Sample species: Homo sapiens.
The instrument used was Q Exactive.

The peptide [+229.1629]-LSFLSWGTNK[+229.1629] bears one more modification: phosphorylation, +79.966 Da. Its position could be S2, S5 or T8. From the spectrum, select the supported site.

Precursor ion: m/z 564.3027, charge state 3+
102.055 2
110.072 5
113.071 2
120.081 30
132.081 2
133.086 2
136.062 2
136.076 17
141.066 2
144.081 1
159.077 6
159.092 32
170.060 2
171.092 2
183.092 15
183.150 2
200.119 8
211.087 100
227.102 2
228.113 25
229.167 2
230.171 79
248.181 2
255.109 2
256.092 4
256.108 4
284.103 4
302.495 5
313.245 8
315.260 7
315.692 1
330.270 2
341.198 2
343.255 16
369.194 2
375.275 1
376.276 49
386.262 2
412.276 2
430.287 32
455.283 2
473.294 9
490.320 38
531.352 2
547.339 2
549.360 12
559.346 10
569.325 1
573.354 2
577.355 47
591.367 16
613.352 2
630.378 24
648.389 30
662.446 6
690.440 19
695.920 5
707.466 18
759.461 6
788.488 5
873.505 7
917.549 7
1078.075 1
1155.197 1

ion(s): b2 at 430.287, b3 at 577.355 and b4 at 690.440 | fits: S5 | does not fit: S2. What is seen for y3 at 591.367 and y4 at 648.389 fits S5 and does not fit T8. The site is S5: [+229.1629]-LSFLS[+79.9663]WGTNK[+229.1629].

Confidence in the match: confident
Peak identities: 376.28 = y1 +K[+229.1629], 490.32 = y2 +N, 591.37 = y3 +T, 648.39 = y4 +G, 343.26 = b1 +[+229.1629]-L, 430.29 = b2 +S, 577.36 = b3 +F, 690.44 = b4 +L, 473.29 = y2-NH3, 573.35 = y3-H2O, 630.38 = y4-H2O, 315.69 = y4-H2O++, 412.28 = b2-H2O, 559.35 = b3-H2O, 759.46 = b5-H3PO4, 315.26 = a1, 549.36 = a3, 662.45 = a4, 141.07 = internal GT-H2O, 159.08 = internal GT, 120.08 = F immonium, 159.09 = W immonium, 230.17 = tag ion